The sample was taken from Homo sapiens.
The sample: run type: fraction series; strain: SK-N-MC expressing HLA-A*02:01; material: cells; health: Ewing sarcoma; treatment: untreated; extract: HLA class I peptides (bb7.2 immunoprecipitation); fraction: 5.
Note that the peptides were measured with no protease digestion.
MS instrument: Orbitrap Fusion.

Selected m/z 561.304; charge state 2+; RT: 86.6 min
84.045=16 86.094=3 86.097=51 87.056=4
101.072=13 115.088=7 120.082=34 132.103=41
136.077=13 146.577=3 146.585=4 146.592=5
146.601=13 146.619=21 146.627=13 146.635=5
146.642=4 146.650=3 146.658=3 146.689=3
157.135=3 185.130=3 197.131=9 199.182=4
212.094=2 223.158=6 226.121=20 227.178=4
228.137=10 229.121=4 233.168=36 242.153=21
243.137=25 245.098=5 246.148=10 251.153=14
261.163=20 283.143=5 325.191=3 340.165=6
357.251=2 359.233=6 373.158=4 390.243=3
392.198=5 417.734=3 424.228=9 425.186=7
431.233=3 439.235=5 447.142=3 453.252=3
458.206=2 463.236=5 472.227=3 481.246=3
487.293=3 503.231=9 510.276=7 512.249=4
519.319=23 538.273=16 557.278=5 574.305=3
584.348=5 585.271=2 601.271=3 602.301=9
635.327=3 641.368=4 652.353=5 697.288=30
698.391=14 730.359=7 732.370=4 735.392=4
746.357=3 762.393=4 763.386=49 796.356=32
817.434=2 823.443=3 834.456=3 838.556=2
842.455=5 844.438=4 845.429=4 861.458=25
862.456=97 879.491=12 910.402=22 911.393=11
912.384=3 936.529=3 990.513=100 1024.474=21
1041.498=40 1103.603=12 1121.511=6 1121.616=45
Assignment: FIYGGPQVQL - 0.99
Mods: none
Monoisotopic mass: 1120.5917 Da
Share of listed intensity explained: 60%
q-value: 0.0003
Protein's organism: Homo sapiens
Identified fragments: 84.045 is imm Q-17 | 86.097 is imm L/I | 101.072 is imm Q | 120.082 is imm F | 132.103 is y1 | 136.077 is imm Y | 226.121 is int. PQ | 228.137 is int. QV | 233.168 is a2 | 242.153 is y2-18 | 243.137 is y2-17 | 261.163 is b2 | 283.143 is int. GPQ | 325.191 is int. PQV | 340.165 is int. GGPQ | 359.233 is y3 | 424.228 is b3 | 453.252 is a4 | 463.236 is b4-18 | 481.246 is b4 | 487.293 is y4 | 510.276 is a5 | 538.273 is b5 | 584.348 is y5 | 635.327 is b6 | 641.368 is y6 | 698.391 is y7 | 735.392 is a7 | 746.357 is b7-17 | 763.386 is b7 | 834.456 is a8 | 844.438 is b8-18 | 845.429 is b8-17 | 861.458 is y8 | 862.456 is b8 | 990.513 is b9 | 1121.616 is precursor